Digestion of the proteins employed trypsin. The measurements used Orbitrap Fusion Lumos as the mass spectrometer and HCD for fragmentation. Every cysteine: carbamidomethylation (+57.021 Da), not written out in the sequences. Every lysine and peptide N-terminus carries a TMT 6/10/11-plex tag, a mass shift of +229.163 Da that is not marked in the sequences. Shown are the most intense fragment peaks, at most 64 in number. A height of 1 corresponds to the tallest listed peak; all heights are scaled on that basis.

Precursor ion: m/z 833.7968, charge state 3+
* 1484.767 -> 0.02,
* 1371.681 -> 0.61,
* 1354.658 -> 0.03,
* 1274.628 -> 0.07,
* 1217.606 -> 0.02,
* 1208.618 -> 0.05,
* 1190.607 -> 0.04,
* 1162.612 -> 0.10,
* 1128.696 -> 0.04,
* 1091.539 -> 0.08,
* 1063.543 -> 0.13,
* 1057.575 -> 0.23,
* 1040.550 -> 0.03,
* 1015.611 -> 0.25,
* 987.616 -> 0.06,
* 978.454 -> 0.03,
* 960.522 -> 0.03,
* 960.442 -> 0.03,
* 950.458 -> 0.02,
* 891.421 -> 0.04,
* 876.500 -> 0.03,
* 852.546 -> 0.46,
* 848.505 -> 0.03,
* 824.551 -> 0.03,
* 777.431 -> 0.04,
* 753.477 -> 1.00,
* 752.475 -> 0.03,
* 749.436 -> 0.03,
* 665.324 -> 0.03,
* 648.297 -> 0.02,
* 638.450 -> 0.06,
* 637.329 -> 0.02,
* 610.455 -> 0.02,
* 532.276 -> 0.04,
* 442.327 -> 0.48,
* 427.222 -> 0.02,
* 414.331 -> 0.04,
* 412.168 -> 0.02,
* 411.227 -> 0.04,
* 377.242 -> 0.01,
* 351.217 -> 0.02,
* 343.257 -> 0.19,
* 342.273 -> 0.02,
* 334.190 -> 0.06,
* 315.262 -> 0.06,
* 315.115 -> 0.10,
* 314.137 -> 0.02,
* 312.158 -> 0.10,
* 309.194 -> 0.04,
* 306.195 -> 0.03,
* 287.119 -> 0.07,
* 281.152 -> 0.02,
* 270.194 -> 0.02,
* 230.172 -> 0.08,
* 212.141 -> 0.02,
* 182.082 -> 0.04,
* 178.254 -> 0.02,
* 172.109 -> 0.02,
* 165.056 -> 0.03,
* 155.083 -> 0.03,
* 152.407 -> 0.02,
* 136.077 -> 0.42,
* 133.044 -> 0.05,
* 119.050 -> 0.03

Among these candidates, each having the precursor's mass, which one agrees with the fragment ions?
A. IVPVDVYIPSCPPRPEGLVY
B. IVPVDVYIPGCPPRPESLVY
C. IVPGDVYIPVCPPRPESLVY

Answer: B
Match counts for b and y ions: 13 for A, 15 for B and 7 for C.

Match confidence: very strong, 99%
Assignments: b5 = 753.48, y12 = 1371.68, b2 = 442.33, b6 = 852.55, Imm-Y = 136.08, b7 = 1015.61, y9 = 1057.58, b1 = 343.26, internal-PVD = 312.16, internal-PGC = 315.12, whole tag = 230.17, y11 = 1274.63, a1 = 315.26, a7 = 987.62, b4 = 638.45, Imm-C(cam) = 133.04, y1 = 182.08, internal-VPVD = 411.23, a2 = 414.33, b8 = 1128.70, y9-NH3 = 1040.55, internal-PGCPPR = 665.32, internal-PG = 155.08, y12-NH3 = 1354.66, y8 = 960.52, a6 = 824.55, y10 = 1217.61, internal-PPR = 351.22, y13 = 1484.77, y2 = 281.15, internal-PGCP = 412.17, a4 = 610.46, internal-PES = 314.14, internal-PESL = 427.22